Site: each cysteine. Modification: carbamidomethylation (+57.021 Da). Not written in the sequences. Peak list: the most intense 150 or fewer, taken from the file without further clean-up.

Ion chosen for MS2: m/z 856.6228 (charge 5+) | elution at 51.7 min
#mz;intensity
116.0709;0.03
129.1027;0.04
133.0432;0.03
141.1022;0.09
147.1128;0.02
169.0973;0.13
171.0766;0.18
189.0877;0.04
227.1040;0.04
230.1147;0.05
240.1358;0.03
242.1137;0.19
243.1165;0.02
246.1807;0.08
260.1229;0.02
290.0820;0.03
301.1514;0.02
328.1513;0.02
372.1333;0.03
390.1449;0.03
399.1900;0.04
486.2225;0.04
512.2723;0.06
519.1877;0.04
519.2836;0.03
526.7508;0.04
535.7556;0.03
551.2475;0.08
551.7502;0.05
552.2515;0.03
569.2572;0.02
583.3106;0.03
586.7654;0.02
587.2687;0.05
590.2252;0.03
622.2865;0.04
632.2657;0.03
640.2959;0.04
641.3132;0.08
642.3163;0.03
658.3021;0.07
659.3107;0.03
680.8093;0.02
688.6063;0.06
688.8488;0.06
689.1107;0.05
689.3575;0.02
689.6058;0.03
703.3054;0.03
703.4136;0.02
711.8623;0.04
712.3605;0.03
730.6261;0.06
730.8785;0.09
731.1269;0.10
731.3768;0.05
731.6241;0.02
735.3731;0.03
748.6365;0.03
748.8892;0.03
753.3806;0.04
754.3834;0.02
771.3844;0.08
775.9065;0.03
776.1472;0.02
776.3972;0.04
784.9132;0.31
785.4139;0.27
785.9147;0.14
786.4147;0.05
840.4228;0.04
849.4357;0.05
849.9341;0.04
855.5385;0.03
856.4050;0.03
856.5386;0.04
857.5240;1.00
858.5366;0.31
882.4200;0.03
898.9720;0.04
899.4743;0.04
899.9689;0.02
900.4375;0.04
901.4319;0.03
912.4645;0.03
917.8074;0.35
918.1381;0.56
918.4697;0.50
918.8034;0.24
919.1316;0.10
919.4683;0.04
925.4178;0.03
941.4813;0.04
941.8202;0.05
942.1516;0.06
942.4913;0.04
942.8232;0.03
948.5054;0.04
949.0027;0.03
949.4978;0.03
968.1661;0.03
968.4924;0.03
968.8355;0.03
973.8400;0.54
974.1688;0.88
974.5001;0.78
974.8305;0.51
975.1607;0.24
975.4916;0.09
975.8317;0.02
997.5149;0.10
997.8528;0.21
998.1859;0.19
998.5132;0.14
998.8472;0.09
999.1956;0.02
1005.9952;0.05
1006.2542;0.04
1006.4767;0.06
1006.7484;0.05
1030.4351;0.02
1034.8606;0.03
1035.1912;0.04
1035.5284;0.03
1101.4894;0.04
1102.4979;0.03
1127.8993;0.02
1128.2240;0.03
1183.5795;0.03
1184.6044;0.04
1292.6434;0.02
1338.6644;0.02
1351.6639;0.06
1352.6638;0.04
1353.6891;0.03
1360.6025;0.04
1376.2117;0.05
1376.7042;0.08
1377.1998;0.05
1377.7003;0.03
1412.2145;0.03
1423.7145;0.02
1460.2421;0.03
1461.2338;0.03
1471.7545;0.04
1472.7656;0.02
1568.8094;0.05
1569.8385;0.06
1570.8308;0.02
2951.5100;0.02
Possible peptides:
1. STAPETAIECTQAPAPASEDEKVVVEPPEGEEKVEKAEVK: 0.90
Formula: C182H296N46O70S
Mass error: +0.9 ppm
Share of listed intensity explained: 67%
Backbone bonds with an ion: 19 of 39
Taxon: Homo sapiens
Observed mass: 4278.078 Da
Residues whose order the peaks leave open: S1-T2, P4-E5, C10-Q12, P16-V23, P28-V34, E35-E38
Fragment annotation: 129.1027 y1-18; 133.0432 Imm-C(cam); 141.1022 internal AP-28; 147.1128 y1; 169.0973 internal AP; 171.0766 b2-18; 189.0877 b2; 227.1040 internal PE; 230.1147 internal TQ; 240.1358 internal APA; 242.1137 b3-18; 243.1165 b3-18 isotope; 246.1807 y2; 260.1229 b3; 290.0820 internal EC; 301.1514 internal TQA; 328.1513 internal PET; 372.1333 internal CTQ-18; 390.1449 internal CTQ; 399.1900 internal TAPE; 486.2225 b5; 512.2723 internal PETAI; 519.1877 internal ECTQ; 569.2572 b6-18; 587.2687 b6; 640.2959 b7-18; 641.3132 internal PETAIE; 642.3163 internal PETAIE isotope; 658.3021 b7; 659.3107 b7 isotope; 703.4136 y6; 753.3806 b8-18; 754.3834 b8-18 isotope; 771.3844 b8; 775.9065 y14-18^2; 776.3972 y14-17^2; 784.9132 y14^2; 785.4139 y14^2 isotope; 785.9147 y14^2 2nd isotope; 786.4147 y14^2 3rd isotope; 840.4228 y15-18^2; 849.4357 y15^2; 849.9341 y15^2 isotope; 882.4200 b9-18; 898.9720 y16^2; 899.4743 y16^2 isotope; 899.9689 y16^2 2nd isotope; 900.4375 b9; 917.8074 y25^3; 918.1381 y25^3 isotope; 918.4697 y25^3 2nd isotope; 918.8034 y25^3 3rd isotope; 941.4813 y26^3; 941.8202 y26^3 isotope; 942.1516 y26^3 2nd isotope; 942.4913 y26^3 3rd isotope; 948.5054 y17^2; 949.0027 y17^2 isotope; 949.4978 y17^2 2nd isotope; 973.8400 y27^3; 974.1688 y27^3 isotope; 974.5001 y27^3 2nd isotope; 974.8305 y27^3 3rd isotope; 997.5149 y28^3; 997.8528 y28^3 isotope; 998.1859 y28^3 2nd isotope; 998.5132 y28^3 3rd isotope; 1360.6025 b13; 1376.2117 y25^2; 1376.7042 y25^2 isotope; 1377.1998 y25^2 2nd isotope; 1377.7003 y25^2 3rd isotope; 1460.2421 y27^2; 1471.7545 y13; 1472.7656 y13 isotope; 1568.8094 y14

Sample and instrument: Sample source (organism): Homo sapiens. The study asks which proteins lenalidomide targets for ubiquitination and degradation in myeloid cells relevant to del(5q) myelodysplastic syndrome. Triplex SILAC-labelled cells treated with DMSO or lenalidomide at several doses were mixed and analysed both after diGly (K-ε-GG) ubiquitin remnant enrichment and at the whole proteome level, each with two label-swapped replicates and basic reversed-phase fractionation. Sample details: extract: whole proteome; method: triplex SILAC (light/medium/heavy), basic reversed-phase fractionation, Q Exactive; silac mix: light DMSO, medium lenalidomide 1 uM, heavy lenalidomide 10 uM; fraction: 08. The peptides come from proteins digested with trypsin. The technique used to fragment the peptides was HCD.